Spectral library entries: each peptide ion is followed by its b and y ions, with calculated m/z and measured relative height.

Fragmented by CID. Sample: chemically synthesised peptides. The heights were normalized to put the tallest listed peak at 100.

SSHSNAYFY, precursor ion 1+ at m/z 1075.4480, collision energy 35
312.130 = 0.5 <b3> / 329.150 = 0.2 <y2> / 399.162 = 2.0 <b4> / 492.213 = 0.4 <y3> / 513.205 = 3.8 <b5> /
563.250 = 0.1 <y4> / 584.242 = 25.1 <b6> / 677.293 = 0.6 <y5> / 747.306 = 64.3 <b7> / 764.325 = 2.4 <y6> /
894.374 = 100.0 <b8> / 901.384 = 27.8 <y7> / 988.416 = 0.4 <y8>

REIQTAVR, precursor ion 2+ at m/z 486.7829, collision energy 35
175.119 = 79.1 <y1> / 264.150 = 1.6 <b4^2> / 274.187 = 5.3 <y2> / 286.151 = 14.6 <b2> / 314.674 = 4.7 <b5^2> /
344.211 = 1.1 <y6^2> / 345.224 = 8.0 <y3> / 350.193 = 3.0 <b6^2> / 399.235 = 11.2 <b3> / 408.732 = 0.8 <y7^2> /
446.272 = 14.8 <y4> / 527.294 = 19.5 <b4> / 574.331 = 19.3 <y5> / 628.341 = 21.8 <b5> / 687.415 = 64.3 <y6> /
699.378 = 75.9 <b6> / 798.447 = 100.0 <b7> / 816.457 = 53.8 <y7>

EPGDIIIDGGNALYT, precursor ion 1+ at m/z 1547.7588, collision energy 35
467.250 = 1.3 <y4> / 625.319 = 6.7 <b6> / 638.314 = 1.0 <y6> / 695.336 = 3.2 <y7> / 738.403 = 16.8 <b7> /
810.363 = 38.1 <y8> / 853.430 = 18.2 <b8> / 910.452 = 4.9 <b9> / 923.447 = 71.7 <y9> / 967.473 = 5.1 <b10> /
1036.531 = 24.1 <y10> / 1081.516 = 6.6 <b11> / 1149.615 = 6.9 <y11> / 1152.553 = 16.2 <b12> / 1264.642 = 6.0 <y12> /
1265.637 = 49.1 <b13> / 1321.663 = 16.9 <y13> / 1418.716 = 1.1 <y14> / 1428.701 = 100.0 <b14>

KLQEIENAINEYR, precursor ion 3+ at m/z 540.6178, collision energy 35
175.119 = 1.0 <y1> / 242.186 = 0.9 <b2> / 291.138 = 4.8 <y4^2> / 306.689 = 0.6 <b5^2> / 338.182 = 8.3 <y2> /
347.680 = 14.3 <y5^2> / 370.245 = 3.5 <b3> / 371.211 = 3.4 <b6^2> / 383.198 = 2.7 <y6^2> / 428.232 = 6.8 <b7^2> /
440.220 = 8.7 <y7^2> / 463.751 = 62.4 <b8^2> / 467.225 = 8.6 <y3> / 499.287 = 3.3 <b4> / 504.741 = 6.0 <y8^2> /
520.293 = 47.3 <b9^2> / 561.283 = 0.6 <y9^2> / 577.314 = 6.8 <b10^2> / 581.268 = 100.0 <y4> / 612.372 = 7.1 <b5> /
625.804 = 2.8 <y10^2> / 641.836 = 6.0 <b11^2> / 689.833 = 1.1 <y11^2> / 694.352 = 28.0 <y5> / 723.367 = 4.1 <b12^2> /
741.414 = 6.7 <b6> / 746.376 = 0.5 <y12^2> / 765.389 = 3.5 <y6> / 855.457 = 4.9 <b7> / 879.432 = 3.0 <y7> /
926.494 = 28.6 <b8> / 1008.474 = 0.4 <y8> / 1039.578 = 2.8 <b9> / 1153.621 = 0.1 <b10> / 1282.664 = 0.1 <b11>

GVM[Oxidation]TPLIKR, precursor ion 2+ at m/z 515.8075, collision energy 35
157.097 = 5.6 <b2> / 175.119 = 16.9 <y1> / 265.195 = 0.3 <y4^2> / 303.214 = 11.9 <y2> / 304.133 = 14.6 <b3> /
313.721 = 4.5 <y5^2> / 364.245 = 4.7 <y6^2> / 405.180 = 9.2 <b4> / 416.298 = 5.0 <y3> / 428.752 = 43.5 <b8^2> /
437.763 = 100.0 <y7^2> / 487.297 = 92.6 <y8^2> / 502.233 = 7.0 <b5> / 529.382 = 2.5 <y4> / 615.317 = 2.6 <b6> /
626.435 = 64.2 <y5> / 727.482 = 41.4 <y6> / 728.401 = 18.0 <b7> / 856.496 = 9.0 <b8> / 874.518 = 20.0 <y7>

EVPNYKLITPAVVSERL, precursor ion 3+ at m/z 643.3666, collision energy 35
209.126 = 0.1 <y3^2> / 229.118 = 4.3 <b2> / 288.203 = 1.1 <y2> / 302.177 = 1.3 <y5^2> / 326.171 = 1.1 <b3> /
351.711 = 1.6 <y6^2> / 366.190 = 0.8 <b6^2> / 387.229 = 1.0 <y7^2> / 417.246 = 8.3 <y3> / 435.756 = 39.7 <y8^2> /
440.214 = 1.2 <b4> / 479.274 = 1.9 <b8^2> / 486.280 = 11.9 <y9^2> / 504.278 = 20.4 <y4> / 542.822 = 4.1 <y10^2> /
578.324 = 100.0 <b10^2> / 603.277 = 24.5 <b5> / 603.346 = 24.5 <y5> / 613.843 = 5.5 <b11^2> / 663.377 = 7.0 <b12^2> /
663.411 = 7.0 <y12^2> / 702.414 = 9.1 <y6> / 712.911 = 6.1 <b13^2> / 731.372 = 1.3 <b6> / 744.943 = 3.8 <y13^2> /
756.427 = 6.1 <b14^2> / 773.452 = 4.0 <y7> / 820.948 = 2.6 <b15^2> / 844.456 = 3.1 <b7> / 850.491 = 53.3 <y15^2> /
870.504 = 15.4 <y8> / 898.999 = 8.8 <b16^2> / 900.025 = 19.0 <y16^2> / 957.540 = 4.0 <b8> / 971.552 = 2.8 <y9> /
1058.588 = 9.2 <b9> / 1084.636 = 0.4 <y10> / 1155.641 = 3.6 <b10> / 1226.678 = 0.2 <b11> / 1325.746 = 0.3 <b12> /
1325.815 = 0.3 <y12>

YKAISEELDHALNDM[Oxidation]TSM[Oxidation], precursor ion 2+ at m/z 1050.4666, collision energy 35
292.166 = 0.6 <b2> / 354.133 = 3.6 <y3> / 363.203 = 4.9 <b3> / 476.287 = 9.8 <b4> / 501.168 = 13.1 <y4> /
525.261 = 0.8 <b9^2> / 526.213 = 1.1 <y9^2> / 563.319 = 4.5 <b5> / 583.726 = 1.1 <y10^2> / 593.791 = 1.0 <b10^2> /
616.195 = 11.9 <y5> / 629.309 = 0.9 <b11^2> / 640.268 = 1.3 <y11^2> / 685.851 = 1.9 <b12^2> / 692.361 = 9.1 <b6> /
730.238 = 23.2 <y6> / 742.873 = 5.2 <b13^2> / 769.311 = 3.3 <y13^2> / 812.827 = 1.4 <y14^2> / 821.404 = 16.4 <b7> /
843.322 = 22.6 <y7> / 873.904 = 29.3 <b15^2> / 904.888 = 4.9 <y16^2> / 914.359 = 23.5 <y8> / 924.428 = 52.2 <b16^2> /
934.488 = 29.0 <b8> / 1049.515 = 0.4 <b9> / 1051.418 = 0.3 <y9> / 1166.445 = 26.8 <y10> / 1186.574 = 43.3 <b10> /
1257.611 = 50.0 <b11> / 1279.529 = 14.2 <y11> / 1370.695 = 100.0 <b12> / 1408.572 = 15.0 <y12> / 1484.738 = 42.5 <b13> /
1537.615 = 6.4 <y13> / 1599.765 = 50.3 <b14> / 1624.646 = 29.6 <y14> / 1737.731 = 6.7 <y15> / 1746.800 = 12.2 <b15> /
1808.768 = 14.3 <y16> / 1847.848 = 2.1 <b16> / 1934.880 = 1.0 <b17>

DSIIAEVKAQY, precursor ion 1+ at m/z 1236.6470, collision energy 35
381.177 = 0.7 <y3> / 429.234 = 4.6 <b4> / 500.271 = 3.7 <b5> / 509.272 = 21.5 <y4> / 608.340 = 14.4 <y5> /
629.314 = 19.0 <b6> / 728.383 = 29.7 <b7> / 737.383 = 6.2 <y6> / 808.420 = 9.1 <y7> / 856.477 = 4.8 <b8> /
921.504 = 4.6 <y8> / 927.515 = 91.1 <b9> / 1034.588 = 2.3 <y9> / 1055.573 = 100.0 <b10> / 1121.620 = 15.6 <y10>

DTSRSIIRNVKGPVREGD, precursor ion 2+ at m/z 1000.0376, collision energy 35
304.114 = 0.1 <b3> / 320.109 = 0.1 <y3> / 460.215 = 0.3 <b4> / 476.210 = 0.1 <y4> / 522.283 = 0.1 <b9^2> /
547.247 = 0.1 <b5> / 575.278 = 0.1 <y5> / 635.865 = 0.1 <b11^2> / 660.331 = 0.1 <b6> / 664.376 = 0.1 <b12^2> /
670.376 = 0.1 <y12^2> / 672.331 = 0.1 <y6> / 712.902 = 0.2 <b13^2> / 726.918 = 0.1 <y13^2> / 729.353 = 0.5 <y7> /
770.434 = 0.6 <y14^2> / 773.415 = 0.1 <b7> / 840.487 = 1.7 <b15^2> / 848.484 = 0.3 <y15^2> / 857.448 = 0.1 <y8> /
892.000 = 0.8 <y16^2> / 905.008 = 4.7 <b16^2> / 929.516 = 0.3 <b8> / 933.519 = 43.4 <b17^2> / 942.524 = 100.0 <y17^2> /
956.516 = 1.0 <y9> / 1043.559 = 0.3 <b9> / 1070.559 = 0.3 <y10> / 1142.628 = 0.1 <b10> / 1226.660 = 0.1 <y11> /
1270.723 = 0.3 <b11> / 1327.744 = 0.1 <b12> / 1339.744 = 0.1 <y12> / 1424.797 = 0.3 <b13> / 1452.828 = 0.1 <y13> /
1523.865 = 0.1 <b14> / 1539.860 = 0.1 <y14> / 1866.030 = 0.1 <b17>

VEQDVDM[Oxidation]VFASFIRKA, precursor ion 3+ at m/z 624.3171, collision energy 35
218.150 = 0.1 <y2> / 229.118 = 5.8 <b2> / 244.171 = 0.4 <y4^2> / 317.705 = 0.1 <y5^2> / 357.177 = 1.9 <b3> /
361.221 = 0.3 <y6^2> / 374.251 = 0.2 <y3> / 396.740 = 0.5 <y7^2> / 470.274 = 1.1 <y8^2> / 472.204 = 1.2 <b4> /
487.335 = 0.5 <y4> / 519.808 = 0.8 <y9^2> / 571.272 = 2.0 <b5> / 634.404 = 0.4 <y5> / 650.840 = 9.1 <y11^2> /
686.299 = 0.3 <b6> / 700.374 = 8.3 <y12^2> / 721.436 = 0.9 <y6> / 757.887 = 29.3 <y13^2> / 792.473 = 0.7 <y7> /
821.917 = 100.0 <y14^2> / 827.401 = 0.2 <b14^2> / 833.335 = 0.2 <b7> / 886.438 = 10.6 <y15^2> / 891.448 = 0.9 <b15^2> /
932.403 = 0.4 <b8> / 939.541 = 0.4 <y8> / 1038.609 = 0.1 <y9> / 1079.471 = 0.1 <b9> / 1150.509 = 0.1 <b10> /
1185.645 = 0.1 <y10> / 1237.541 = 0.1 <b11> / 1300.672 = 0.1 <y11> / 1384.609 = 0.1 <b12> / 1399.740 = 0.1 <y12> /
1497.693 = 0.1 <b13>

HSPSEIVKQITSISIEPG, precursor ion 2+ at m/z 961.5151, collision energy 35
302.135 = 0.6 <y3> / 409.183 = 1.4 <b4> / 502.251 = 3.0 <y5> / 538.226 = 1.6 <b5> / 560.311 = 1.3 <b10^2> /
615.335 = 2.6 <y6> / 636.364 = 2.7 <y12^2> / 651.310 = 5.0 <b6> / 654.351 = 1.3 <b12^2> / 702.367 = 3.5 <y7> /
750.378 = 15.5 <b7> / 754.409 = 9.1 <b14^2> / 757.427 = 2.9 <y14^2> / 800.943 = 6.0 <y15^2> / 803.415 = 4.0 <y8> /
810.951 = 5.0 <b15^2> / 849.470 = 5.1 <y16^2> / 875.473 = 100.0 <b16^2> / 878.473 = 5.3 <b8> / 892.986 = 2.5 <y17^2> /
923.999 = 25.0 <b17^2> / 1006.532 = 2.8 <b9> / 1044.557 = 0.8 <y10> / 1119.616 = 11.3 <b10> / 1172.652 = 4.8 <y11> /
1220.663 = 4.0 <b11> / 1271.721 = 1.4 <y12> / 1307.695 = 1.5 <b12> / 1384.805 = 1.0 <y13> / 1420.779 = 12.9 <b13> /
1507.812 = 2.0 <b14> / 1620.896 = 3.9 <b15> / 1697.932 = 4.9 <y16> / 1749.938 = 2.4 <b16>

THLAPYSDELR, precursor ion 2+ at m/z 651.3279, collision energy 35
239.114 = 30.0 <b2> / 260.648 = 0.4 <b5^2> / 288.203 = 8.0 <y2> / 310.156 = 1.0 <y5^2> / 342.179 = 0.2 <b6^2> /
352.198 = 46.1 <b3> / 417.246 = 5.1 <y3> / 423.235 = 36.8 <b4> / 440.214 = 1.4 <y7^2> / 443.209 = 0.4 <b8^2> /
475.733 = 0.8 <y8^2> / 507.730 = 0.2 <b9^2> / 520.288 = 4.0 <b5> / 532.273 = 0.9 <y4> / 532.275 = 0.9 <y9^2> /
600.804 = 4.7 <y10^2> / 619.305 = 5.3 <y5> / 683.351 = 1.1 <b6> / 770.383 = 0.5 <b7> / 782.368 = 2.4 <y6> /
879.421 = 100.0 <y7> / 885.410 = 4.5 <b8> / 950.458 = 62.4 <y8> / 1014.453 = 5.4 <b9> / 1063.542 = 55.3 <y9> /
1127.537 = 1.7 <b10>

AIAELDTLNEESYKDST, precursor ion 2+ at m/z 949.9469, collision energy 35
322.124 = 2.8 <y3> / 385.208 = 12.9 <b4> / 450.219 = 43.9 <y4> / 498.292 = 14.9 <b5> / 593.267 = 0.2 <y10^2> /
613.283 = 39.9 <y5> / 613.319 = 39.9 <b6> / 700.315 = 53.3 <y6> / 701.304 = 11.9 <y12^2> / 714.367 = 28.2 <b7> /
757.846 = 2.8 <y13^2> / 789.388 = 14.1 <b14^2> / 822.368 = 13.3 <y14^2> / 827.451 = 49.8 <b8> / 829.357 = 36.0 <y7> /
846.902 = 100.0 <b15^2> / 857.886 = 35.5 <y15^2> / 890.418 = 99.6 <b16^2> / 914.428 = 6.7 <y16^2> / 941.494 = 4.1 <b9> /
958.400 = 8.4 <y8> / 1070.536 = 32.0 <b10> / 1072.443 = 73.3 <y9> / 1185.527 = 22.3 <y10> / 1199.579 = 46.5 <b11> /
1286.575 = 49.3 <y11> / 1286.611 = 49.3 <b12> / 1401.602 = 37.2 <y12> / 1449.674 = 44.3 <b13> / 1514.686 = 14.6 <y13> /
1577.769 = 30.5 <b14> / 1643.728 = 5.1 <y14> / 1692.796 = 14.2 <b15> / 1714.765 = 3.7 <y15> / 1779.828 = 0.4 <b16>